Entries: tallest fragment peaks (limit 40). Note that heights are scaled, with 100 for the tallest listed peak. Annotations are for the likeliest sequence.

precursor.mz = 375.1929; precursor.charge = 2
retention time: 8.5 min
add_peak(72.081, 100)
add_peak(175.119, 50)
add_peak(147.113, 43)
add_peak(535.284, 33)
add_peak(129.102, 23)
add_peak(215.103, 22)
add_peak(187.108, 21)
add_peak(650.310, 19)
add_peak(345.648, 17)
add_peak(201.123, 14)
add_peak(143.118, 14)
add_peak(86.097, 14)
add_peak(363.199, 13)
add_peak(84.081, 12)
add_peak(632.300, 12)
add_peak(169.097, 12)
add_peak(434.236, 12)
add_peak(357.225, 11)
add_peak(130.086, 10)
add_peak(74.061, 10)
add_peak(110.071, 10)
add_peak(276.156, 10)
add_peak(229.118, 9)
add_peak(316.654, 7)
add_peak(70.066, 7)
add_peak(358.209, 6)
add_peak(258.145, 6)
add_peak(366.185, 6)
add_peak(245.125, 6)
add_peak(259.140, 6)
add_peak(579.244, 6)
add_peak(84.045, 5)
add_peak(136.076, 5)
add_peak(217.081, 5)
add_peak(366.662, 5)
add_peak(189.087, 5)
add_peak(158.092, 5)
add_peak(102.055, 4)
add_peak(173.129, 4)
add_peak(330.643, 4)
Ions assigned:
175.12  y1 +R
363.20  y3 +ST
434.24  y4 +A
535.28  y5 +T
650.31  y6 +D
215.10  b2 +VD
158.09  y1-NH3
259.14  y2-NH3
632.30  y6-H2O
316.65  y6-H2O++
187.11  a2
366.19  parent-H2O++
189.09  internal-ST
217.08  internal-DT
72.08  immonium V
74.06  immonium T
Best hit: VDTASTR - 99%
Molecular formula: C29H52N10O13
Calculated mass: 748.3715 Da
Precursor mass error: -0.4 ppm
Matched intensity: 56%
Protein's organism: Bos taurus
Neutral mass: 748.371 Da

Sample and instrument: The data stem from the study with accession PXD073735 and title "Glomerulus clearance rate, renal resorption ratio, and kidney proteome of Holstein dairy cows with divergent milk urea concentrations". In terms of species, the sample is from Bos taurus. Conditions of this sample: strain: German Holstein; material: kidney cortex and medulla; medium: total mixed ration, 15% crude protein. Proteins were digested with trypsin. Acquisition instrument: Q Exactive HF.